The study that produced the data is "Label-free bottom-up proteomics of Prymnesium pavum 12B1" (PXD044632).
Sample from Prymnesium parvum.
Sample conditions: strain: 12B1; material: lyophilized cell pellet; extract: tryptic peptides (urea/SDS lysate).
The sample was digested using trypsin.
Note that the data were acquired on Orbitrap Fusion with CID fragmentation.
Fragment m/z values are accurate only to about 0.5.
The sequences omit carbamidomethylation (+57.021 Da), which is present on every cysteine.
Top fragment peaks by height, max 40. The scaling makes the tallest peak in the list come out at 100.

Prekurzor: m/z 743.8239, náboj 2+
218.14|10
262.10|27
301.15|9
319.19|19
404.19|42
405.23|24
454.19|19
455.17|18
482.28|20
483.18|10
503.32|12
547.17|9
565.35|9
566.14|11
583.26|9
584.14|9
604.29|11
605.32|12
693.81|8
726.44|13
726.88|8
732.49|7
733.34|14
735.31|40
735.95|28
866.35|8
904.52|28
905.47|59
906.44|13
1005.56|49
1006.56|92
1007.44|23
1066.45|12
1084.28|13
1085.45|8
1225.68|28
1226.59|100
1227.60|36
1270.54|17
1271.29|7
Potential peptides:
  TCGYTGDQTVGEAK | 99%
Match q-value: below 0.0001; Protein match: Uncharacterized protein (AB1Y20_002388, A0AB34J8X6); Taxon: Prymnesium parvum; Stretches of unproven order: T1-C2, G6-D7, Q8-T9, G11-E12, A13-K14
Fragment assignments: 218.14 y2, 404.19 y4, 503.32 y5, 732.49 y7, 904.52 y9, 1005.56 y10, 1225.68 y12, 262.10 b2, 319.19 b3, 482.28 b4, 583.26 b5, 301.15 b3-H2O, 565.35 b5-H2O, 866.35 b8-NH3, 1066.45 b10-NH3, 454.19 a4, 604.29 y6 or y12-H2O^2+, 735.31 precursor-H2O^2+